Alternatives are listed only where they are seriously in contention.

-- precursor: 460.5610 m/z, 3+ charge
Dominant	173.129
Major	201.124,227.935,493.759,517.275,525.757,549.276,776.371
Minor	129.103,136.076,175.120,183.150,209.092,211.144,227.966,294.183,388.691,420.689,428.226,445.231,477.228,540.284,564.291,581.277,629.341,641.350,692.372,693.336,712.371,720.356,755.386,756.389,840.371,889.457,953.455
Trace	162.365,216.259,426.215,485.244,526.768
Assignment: SLEPLM(ox)EM(ox)NKR
P(correct): 99%
Modifications: oxidation on M6 and oxidation on M8
Chemical formula: C56H98N16O20S2
Cleavages seen: 7 of 10
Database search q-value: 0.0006
Residues the ladder does not order: S1-L2, M8-K10
Assignments: 175.120 y1, 564.291 y4, 693.336 y5, 840.371 y6, 420.689 y6(2+), 953.455 y7, 477.228 y7(2+), 525.757 y8(2+), 201.124 b2, 629.341 y5-CH4SO, 776.371 y6-CH4SO, 388.691 y6-CH4SO(2+), 889.457 y7-CH4SO, 445.231 y7-CH4SO(2+), 493.759 y8-CH4SO(2+), 581.277 y9-H2O(2+), 173.129 a2, 183.150 int. PL-CO, 211.144 int. PL

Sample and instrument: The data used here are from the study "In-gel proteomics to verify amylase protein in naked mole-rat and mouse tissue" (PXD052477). The study covers Mus musculus and Heterocephalus glaber. The sample: extract: in-gel tryptic digest. Cleavage enzyme: trypsin. For these measurements the instrument was Orbitrap Exploris 480 and fragmentation was done by HCD.